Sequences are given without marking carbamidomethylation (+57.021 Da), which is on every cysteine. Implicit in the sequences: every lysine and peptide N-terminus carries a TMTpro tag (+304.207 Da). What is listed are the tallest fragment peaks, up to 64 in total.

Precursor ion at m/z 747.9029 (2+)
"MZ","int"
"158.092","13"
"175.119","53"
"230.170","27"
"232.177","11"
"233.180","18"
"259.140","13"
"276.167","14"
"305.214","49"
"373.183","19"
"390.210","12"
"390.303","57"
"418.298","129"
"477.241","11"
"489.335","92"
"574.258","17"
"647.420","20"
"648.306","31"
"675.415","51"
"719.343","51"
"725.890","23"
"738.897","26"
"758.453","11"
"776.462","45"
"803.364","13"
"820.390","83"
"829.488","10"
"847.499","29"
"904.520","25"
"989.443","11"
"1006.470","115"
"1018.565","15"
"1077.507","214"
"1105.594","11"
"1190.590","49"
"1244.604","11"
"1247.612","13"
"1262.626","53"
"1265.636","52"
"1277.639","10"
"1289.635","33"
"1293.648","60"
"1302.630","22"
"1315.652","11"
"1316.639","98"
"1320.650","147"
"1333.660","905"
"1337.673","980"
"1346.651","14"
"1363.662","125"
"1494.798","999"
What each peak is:
mz,ion
175.119,y(1)
276.167,y(2)
390.210,y(3)
477.241,y(4)
648.306,y(6)
719.343,y(7)
820.390,y(8)
1006.470,y(9)
1077.507,y(10)
418.298,b(1)
489.335,b(2)
675.415,b(3)
776.462,b(4)
847.499,b(5)
904.520,b(6)
1018.565,b(7)
1105.594,b(8)
158.092,y(1)-NH3
259.140,y(2)-NH3
373.183,y(3)-NH3
574.258,y(5)-NH3
803.364,y(8)-NH3
989.443,y(9)-NH3
758.453,b(4)-H2O
829.488,b(5)-H2O
390.303,a(1)
647.420,a(3)
738.897,precursor-H2O++
1494.798,precursor
305.214,tag ion
Interpretation: LAWTAGNSNTR (0.99)
Calculated mass: 1493.7911 Da | Error: +0.1 ppm | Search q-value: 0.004 | Protein: Non-selective voltage-gated ion channel VDAC1 (Vdac1, Q9Z2L0) | Protein's organism: Rattus norvegicus | Specificity: one end was not made by the enzyme

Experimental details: The sample was sourced from Rattus norvegicus. Conditions of this sample: material: hippocampus; time: aged (70 weeks old at start); tmt mix: ethanol gavage and water gavage rats; fraction: 13. The digestion used trypsin. These spectra were measured on Q Exactive HF.